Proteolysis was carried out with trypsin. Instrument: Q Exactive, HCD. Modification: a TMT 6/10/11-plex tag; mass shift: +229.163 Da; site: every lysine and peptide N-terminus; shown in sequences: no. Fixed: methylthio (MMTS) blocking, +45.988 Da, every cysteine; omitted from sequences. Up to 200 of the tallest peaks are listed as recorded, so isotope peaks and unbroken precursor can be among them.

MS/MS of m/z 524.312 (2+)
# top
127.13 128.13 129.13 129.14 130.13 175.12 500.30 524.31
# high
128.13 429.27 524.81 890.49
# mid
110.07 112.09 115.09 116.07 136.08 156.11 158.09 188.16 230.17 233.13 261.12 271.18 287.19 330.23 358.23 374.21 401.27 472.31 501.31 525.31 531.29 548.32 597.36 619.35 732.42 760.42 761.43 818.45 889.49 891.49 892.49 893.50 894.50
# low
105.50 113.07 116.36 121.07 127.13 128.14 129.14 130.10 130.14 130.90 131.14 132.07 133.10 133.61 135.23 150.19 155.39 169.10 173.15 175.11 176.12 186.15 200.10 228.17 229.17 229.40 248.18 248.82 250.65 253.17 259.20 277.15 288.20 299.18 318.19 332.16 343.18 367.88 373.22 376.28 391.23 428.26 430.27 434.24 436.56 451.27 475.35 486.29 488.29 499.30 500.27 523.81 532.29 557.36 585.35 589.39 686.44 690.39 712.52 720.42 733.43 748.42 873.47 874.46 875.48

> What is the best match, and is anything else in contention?
GAAAPYLR [0.99]

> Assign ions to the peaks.
112.09 immonium R-NH3
127.13 tag reporter
127.13 tag reporter
128.13 tag reporter
128.13 tag reporter
128.14 tag reporter
129.13 tag reporter
129.14 tag reporter
129.14 tag reporter
130.13 tag reporter
130.14 tag reporter
131.14 tag reporter
136.08 immonium Y
158.09 y1-NH3
169.10 int AP
175.12 y1
176.12 y1 isotope
230.17 whole tag
233.13 int PY-CO
259.20 a1
261.12 int PY
271.18 y2-NH3
277.15 int YL
287.19 b1
288.20 y2
330.23 a2
332.16 int APY
358.23 b2
374.21 int PYL
401.27 a3
429.27 b3
430.27 b3 isotope
434.24 y3-NH3
451.27 y3
472.31 a4
500.30 b4
501.31 b4 isotope
524.31 prec²⁺
524.81 prec²⁺ isotope
525.31 prec²⁺ 2nd isotope
531.29 y4-NH3
532.29 y4-NH3 isotope
548.32 y4
597.36 b5
619.35 y5
690.39 y6
732.42 a6
733.43 a6 isotope
760.42 b6
761.43 b6 isotope

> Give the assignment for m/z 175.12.
mz=175.12; ion=y1; description=the last residue (R), charge 1+

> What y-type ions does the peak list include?
y1, y2, y3, y4, y5 and y6.

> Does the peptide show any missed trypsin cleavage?
Missed cleavages: none.